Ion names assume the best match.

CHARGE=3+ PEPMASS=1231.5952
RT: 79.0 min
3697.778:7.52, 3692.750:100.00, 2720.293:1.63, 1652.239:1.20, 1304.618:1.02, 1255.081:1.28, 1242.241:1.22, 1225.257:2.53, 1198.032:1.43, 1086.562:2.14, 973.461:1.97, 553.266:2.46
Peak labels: 553.266 (y4), 973.461 (y8), 1086.562 (y9), 1198.032 (b24²⁺), 2720.293 (b27), 3692.750 (prec)
Sequence: GSSTATSTDFDGKFTLN(+0.98)STTSTGEIVISYLGYENK (very weak, 25%); GSSTATSTDFDGKFTLNSTTSTGEIVISYLGYENK at M+1 (very weak, 20%)
Precursor neutral mass: 3691.764 Da

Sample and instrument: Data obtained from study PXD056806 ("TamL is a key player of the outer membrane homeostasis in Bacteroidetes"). Sample from Flavobacterium johnsoniae. The sample: medium: CYE medium. The digestion used trypsin. Instrument used: timsTOF Pro.